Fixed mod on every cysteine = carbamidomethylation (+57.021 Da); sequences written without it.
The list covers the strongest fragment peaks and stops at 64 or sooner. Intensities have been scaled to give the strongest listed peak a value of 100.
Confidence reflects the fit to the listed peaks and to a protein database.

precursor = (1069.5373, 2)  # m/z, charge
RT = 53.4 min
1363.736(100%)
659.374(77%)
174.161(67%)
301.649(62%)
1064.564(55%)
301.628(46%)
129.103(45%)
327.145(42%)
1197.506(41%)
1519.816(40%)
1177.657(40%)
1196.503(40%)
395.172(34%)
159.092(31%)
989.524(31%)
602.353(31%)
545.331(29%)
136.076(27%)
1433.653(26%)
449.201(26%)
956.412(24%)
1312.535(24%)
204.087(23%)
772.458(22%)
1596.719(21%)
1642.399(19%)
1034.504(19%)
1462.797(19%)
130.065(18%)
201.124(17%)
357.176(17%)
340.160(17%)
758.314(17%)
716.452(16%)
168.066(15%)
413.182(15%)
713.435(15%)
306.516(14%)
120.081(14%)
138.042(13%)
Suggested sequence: TNSGMQGVWIYEIGGPSTLK, probability 0.90
PTMs: none; Calculated mass: 2137.0514 Da; Backbone bonds with an ion: 9 of 19; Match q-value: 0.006
Peak annotations:
545.331,y5
602.353,y6 +G
659.374,y7 +G
772.458,y8 +I
1064.564,y10 +YE
1177.657,y11 +I
1363.736,y12 +W
1462.797,y13 +V
1519.816,y14 +G
129.103,y1-H2O
758.314,b8-NH3
357.176,int(EIGG)
136.076,imm(Y)
159.092,imm(W)

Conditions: The sample was taken from Xenopus laevis. Recorded for this sample: material: calvaria bone (frontoparietal); time: stage NF60 (metamorphic tadpole). Enzymatic digestion was performed using trypsin. Instrument: Q Exactive HF-X (fragmentation by HCD).